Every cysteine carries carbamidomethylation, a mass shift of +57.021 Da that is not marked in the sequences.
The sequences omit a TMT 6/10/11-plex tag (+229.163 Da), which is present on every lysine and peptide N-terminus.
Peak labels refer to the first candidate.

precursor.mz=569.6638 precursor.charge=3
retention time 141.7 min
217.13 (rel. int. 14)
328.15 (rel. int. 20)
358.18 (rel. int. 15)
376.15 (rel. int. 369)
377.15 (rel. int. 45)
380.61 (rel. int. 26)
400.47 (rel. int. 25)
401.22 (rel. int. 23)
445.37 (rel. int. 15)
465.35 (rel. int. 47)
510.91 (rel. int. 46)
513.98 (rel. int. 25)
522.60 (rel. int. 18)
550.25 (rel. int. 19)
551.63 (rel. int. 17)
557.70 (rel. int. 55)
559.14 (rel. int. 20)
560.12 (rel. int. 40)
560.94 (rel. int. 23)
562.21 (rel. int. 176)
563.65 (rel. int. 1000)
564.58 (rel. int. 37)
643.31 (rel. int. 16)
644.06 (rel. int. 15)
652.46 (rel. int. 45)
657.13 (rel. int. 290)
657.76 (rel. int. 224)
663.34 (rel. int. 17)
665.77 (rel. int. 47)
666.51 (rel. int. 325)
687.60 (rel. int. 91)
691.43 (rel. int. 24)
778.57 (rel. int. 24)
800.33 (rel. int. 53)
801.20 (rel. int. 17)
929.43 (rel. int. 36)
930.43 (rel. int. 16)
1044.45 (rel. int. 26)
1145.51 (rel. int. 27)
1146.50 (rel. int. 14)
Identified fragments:
y1 +K 376.15
y2 +W 562.21
y3 +T 663.34
y6^2+ +LED 510.91
y7^2+ +V 560.12
b6 800.33
b7 +E 929.43
b7^2+ 465.35
b8 +D 1044.45
b9 +T 1145.51
b10^2+ +W 666.51
b10-18^2+ 657.13
precursor-18^3+ 563.65
y1 13C 377.15
b6 13C 801.20
b7 13C 930.43
b9 13C 1146.50
Best match: LTGSVLEDTWK, 0.99
Mods: only the fixed ones; Calculated monoisotopic mass: 1705.9656 Da; Error: +2.3 ppm; Explained intensity: 75%; Bond coverage: 7 of 10; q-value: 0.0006; Order taken from the database: L1-S4

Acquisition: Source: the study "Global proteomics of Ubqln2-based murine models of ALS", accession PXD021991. The study's record names Homo sapiens and Mus musculus. Experimental condition: material: hippocampus; tmt channels: Ubqln2 knockout and wild type littermates mixed; method: TMT10-plex SPS-MS3, Orbitrap Fusion; fraction: 11. Proteolysis was carried out with trypsin. Acquired with CID fragmentation. Expect fragment mass errors of up to 0.5 m/z.